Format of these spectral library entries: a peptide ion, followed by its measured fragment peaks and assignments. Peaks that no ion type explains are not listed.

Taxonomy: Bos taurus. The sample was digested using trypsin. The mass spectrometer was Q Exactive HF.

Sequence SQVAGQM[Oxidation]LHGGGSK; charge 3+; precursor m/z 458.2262
productMz=101.071 abundance=94 annotation=Q immonium
productMz=110.071 abundance=58 annotation=H immonium
productMz=129.066 abundance=55 annotation=int AG
productMz=129.102 abundance=235 annotation=y1-H2O
productMz=130.086 abundance=61 annotation=y1-NH3
productMz=143.118 abundance=118 annotation=int VA-CO
productMz=147.113 abundance=148 annotation=y1
productMz=171.112 abundance=125 annotation=int VA
productMz=186.087 abundance=66 annotation=int GQ
productMz=188.103 abundance=37 annotation=a2
productMz=198.087 abundance=39 annotation=b2-H2O
productMz=199.071 abundance=98 annotation=b2-NH3
productMz=216.098 abundance=999 annotation=b2
productMz=228.134 abundance=34 annotation=int QV
productMz=257.124 abundance=47 annotation=int AGQ
productMz=315.166 abundance=101 annotation=b3
productMz=348.187 abundance=49 annotation=y4
productMz=401.697 abundance=33 annotation=y8++
productMz=405.209 abundance=261 annotation=y5
productMz=425.215 abundance=61 annotation=b5-H2O
productMz=462.238 abundance=196 annotation=y10-CH4SO++
productMz=465.727 abundance=35 annotation=y9++
productMz=485.723 abundance=43 annotation=y10-NH3++
productMz=494.237 abundance=301 annotation=y10++
productMz=497.755 abundance=253 annotation=y11-CH4SO++
productMz=521.240 abundance=45 annotation=y11-NH3++
productMz=529.756 abundance=422 annotation=y11++
productMz=542.268 abundance=216 annotation=y6
productMz=547.292 abundance=129 annotation=y12-CH4SO++
productMz=579.289 abundance=172 annotation=y12++
productMz=634.803 abundance=43 annotation=y13-NH3++
productMz=655.357 abundance=113 annotation=y7
productMz=738.387 abundance=105 annotation=y8-CH4SO
productMz=802.389 abundance=99 annotation=y8
productMz=923.469 abundance=54 annotation=y10-CH4SO
productMz=987.463 abundance=88 annotation=y10
Confidence in the match: confident

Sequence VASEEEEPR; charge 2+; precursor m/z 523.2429
productMz=84.045 abundance=213 annotation=E-H2O immonium
productMz=102.055 abundance=144 annotation=E immonium
productMz=143.118 abundance=999 annotation=a2
productMz=171.113 abundance=937 annotation=b2
productMz=175.118 abundance=178 annotation=y1
productMz=258.146 abundance=158 annotation=b3
productMz=272.171 abundance=556 annotation=y2
productMz=530.254 abundance=285 annotation=y4
productMz=659.295 abundance=530 annotation=y5
productMz=875.368 abundance=875 annotation=y7
productMz=946.405 abundance=173 annotation=y8
Confidence in the match: confident

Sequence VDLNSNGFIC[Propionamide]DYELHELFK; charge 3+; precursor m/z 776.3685
productMz=187.108 abundance=345 annotation=a2
productMz=215.103 abundance=652 annotation=b2
productMz=294.181 abundance=293 annotation=y2
productMz=319.138 abundance=177 annotation=int NGF
productMz=407.264 abundance=212 annotation=y3
productMz=536.311 abundance=261 annotation=y4
productMz=673.369 abundance=419 annotation=y5
productMz=684.317 abundance=388 annotation=y10++
productMz=740.862 abundance=345 annotation=y11++
productMz=786.453 abundance=307 annotation=y6
productMz=842.909 abundance=236 annotation=y13++
productMz=915.490 abundance=237 annotation=y7
productMz=943.452 abundance=257 annotation=y15++
productMz=1078.556 abundance=321 annotation=y8
productMz=1193.583 abundance=512 annotation=y9
productMz=1367.635 abundance=999 annotation=y10
productMz=1480.711 abundance=438 annotation=y11
Confidence in the match: confident